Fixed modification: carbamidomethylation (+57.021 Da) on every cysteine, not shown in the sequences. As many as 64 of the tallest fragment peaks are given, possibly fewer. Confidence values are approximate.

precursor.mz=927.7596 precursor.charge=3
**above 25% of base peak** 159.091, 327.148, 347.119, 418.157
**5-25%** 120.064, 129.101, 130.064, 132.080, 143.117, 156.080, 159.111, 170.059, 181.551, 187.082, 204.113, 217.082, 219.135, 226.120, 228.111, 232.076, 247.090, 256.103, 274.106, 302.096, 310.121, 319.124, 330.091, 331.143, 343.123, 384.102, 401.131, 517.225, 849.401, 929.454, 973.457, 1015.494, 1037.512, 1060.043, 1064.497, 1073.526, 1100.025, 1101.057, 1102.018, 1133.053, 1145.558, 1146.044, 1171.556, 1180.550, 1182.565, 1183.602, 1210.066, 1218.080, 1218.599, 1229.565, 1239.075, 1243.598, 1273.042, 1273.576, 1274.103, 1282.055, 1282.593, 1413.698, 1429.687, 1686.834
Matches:
1) WCAVGEQELRKCNQWSGLSEGSVT [90%]
Mods: only the fixed ones; Precursor mass error: -2.8 ppm; Share of listed intensity explained: 41%; Cleavages seen: 9 of 23; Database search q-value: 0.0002; Organism: Homo sapiens; Measured neutral mass: 2780.257 Da; Residues the ladder does not order: W1-C2, G5-R10, K11-W15, S16-L18, S19-E20, G21-S22
Interpreted peaks: 120.064 y1, 219.135 y2, 1133.053 y20++, 1182.565 y21++, 1218.080 y22++, 347.119 b2, 418.157 b3, 517.225 b4, 1229.565 b10, 973.457 b15++, 1102.018 b18++, 1210.066 b20++, 1282.055 b22++, 1273.576 b22-NH3++, 319.124 a2, 274.106 int. SEG, 331.143 int. CAV, 159.091 imm(W)

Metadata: Biological source: Homo sapiens. Sample details: material: tear fluid; extract: endogenous peptides (10 kDa filtrate). Sample preparation did not include digestion with a protease. Instrument: Orbitrap Eclipse; fragmentation: HCD.